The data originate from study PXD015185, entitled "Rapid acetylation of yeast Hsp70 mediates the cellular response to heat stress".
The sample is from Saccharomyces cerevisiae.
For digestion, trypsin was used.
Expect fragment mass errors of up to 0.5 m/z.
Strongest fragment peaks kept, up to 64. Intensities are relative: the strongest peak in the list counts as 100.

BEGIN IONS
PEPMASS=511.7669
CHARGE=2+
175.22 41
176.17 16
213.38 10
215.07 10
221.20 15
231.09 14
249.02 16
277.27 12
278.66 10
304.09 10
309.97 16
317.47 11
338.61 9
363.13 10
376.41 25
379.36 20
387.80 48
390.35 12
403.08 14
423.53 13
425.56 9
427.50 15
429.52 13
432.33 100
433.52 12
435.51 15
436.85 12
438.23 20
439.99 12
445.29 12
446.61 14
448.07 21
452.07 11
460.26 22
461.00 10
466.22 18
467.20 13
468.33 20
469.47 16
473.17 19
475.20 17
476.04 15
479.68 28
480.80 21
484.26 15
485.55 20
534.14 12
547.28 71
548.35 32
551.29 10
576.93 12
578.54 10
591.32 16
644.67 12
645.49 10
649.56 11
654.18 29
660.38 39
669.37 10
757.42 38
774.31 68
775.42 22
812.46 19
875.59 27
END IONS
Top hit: FTNLDKER - 99%
Modified residues: none | Molecular formula: C44H71N13O15 | Calculated mass: 1021.5193 Da | Error: -0.0 ppm | Share of listed intensity explained: 42% | Bond coverage: 7 of 7 | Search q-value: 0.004 | Taxon: Saccharomyces cerevisiae | Order not shown by the fragments: none
Ion assignments: y1+ 175.22 | a2+ 221.20 | b2-H2O+ 231.09 | b2+ 249.02 | y2+ 304.09 | b3+ 363.13 | y6++ 387.80 | y3+ 432.33 | y3+ isotope 433.52 | y4+ 547.28 | y4+ isotope 548.35 | b5+ 591.32 | y5+ 660.38 | y6+ 774.31 | y6+ isotope 775.42 | y7+ 875.59